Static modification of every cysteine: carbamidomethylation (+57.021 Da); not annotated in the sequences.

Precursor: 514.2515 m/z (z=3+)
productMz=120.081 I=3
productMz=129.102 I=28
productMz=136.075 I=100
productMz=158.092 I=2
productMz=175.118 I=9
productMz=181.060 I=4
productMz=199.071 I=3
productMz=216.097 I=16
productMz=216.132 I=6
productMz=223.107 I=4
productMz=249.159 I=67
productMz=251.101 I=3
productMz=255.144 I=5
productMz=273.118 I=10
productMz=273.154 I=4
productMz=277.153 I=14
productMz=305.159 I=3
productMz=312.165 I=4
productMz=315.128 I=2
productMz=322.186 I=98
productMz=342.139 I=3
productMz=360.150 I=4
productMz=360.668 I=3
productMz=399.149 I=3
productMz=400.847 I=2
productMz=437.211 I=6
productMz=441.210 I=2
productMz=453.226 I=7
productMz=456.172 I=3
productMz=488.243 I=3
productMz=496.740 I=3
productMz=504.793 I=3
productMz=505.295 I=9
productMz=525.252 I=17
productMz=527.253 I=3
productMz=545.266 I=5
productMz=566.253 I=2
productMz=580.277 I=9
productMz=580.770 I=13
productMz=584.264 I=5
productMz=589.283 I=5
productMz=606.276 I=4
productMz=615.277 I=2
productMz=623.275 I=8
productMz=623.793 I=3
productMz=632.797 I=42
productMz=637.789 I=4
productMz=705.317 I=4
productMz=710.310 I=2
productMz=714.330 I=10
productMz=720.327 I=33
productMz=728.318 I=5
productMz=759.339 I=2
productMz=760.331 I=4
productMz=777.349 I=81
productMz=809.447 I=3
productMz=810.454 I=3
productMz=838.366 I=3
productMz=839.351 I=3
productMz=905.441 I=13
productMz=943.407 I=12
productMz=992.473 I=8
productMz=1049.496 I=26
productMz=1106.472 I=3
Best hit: LYSQGSKGPGEDFR (almost certain, 99%)
Formula: C67H101N19O23 | Precursor mass error: +0.6 ppm | Intensity explained: 85% | Bond coverage: 13 of 13 | From protein: Prostaglandin-H2 D-isomerase (PTGDS, P41222) | Stretches of unproven order: none
Matched peaks: 136.075 Y immonium, 322.186 y2, 777.349 y7, 249.159 a2, 632.797 y12++, 720.327 y6, 1049.496 y10, 525.252 y10++, 216.097 int SQ, 277.153 b2, 580.770 y11-NH3++, 905.441 y8, 714.330 y13++, 273.118 int SQG, 580.277 y11-H2O++, 175.118 y1, 623.275 y5, 992.473 y9, 453.226 y8++, 437.211 y3, 216.132 int SK, 255.144 int GSK-H2O, 589.283 y11++, 705.317 y13-H2O++, 760.331 y7-NH3, 223.107 int YS-CO, 273.154 int GSK, 360.150 int SQGS, 305.159 y2-NH3, 399.149 int PGED, 360.668 y6++, 251.101 int YS, 496.740 y9++, 488.243 b10++, 120.081 F immonium, 623.793 y12-H2O++, 759.339 y7-H2O, 566.253 y4, 158.092 y1-NH3

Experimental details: Sample species: Homo sapiens. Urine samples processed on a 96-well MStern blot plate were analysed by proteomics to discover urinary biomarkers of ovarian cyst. The sample: material: urine; method: MStern blot, Q Exactive, 75 min gradient, DDA. Ions fragmented via HCD.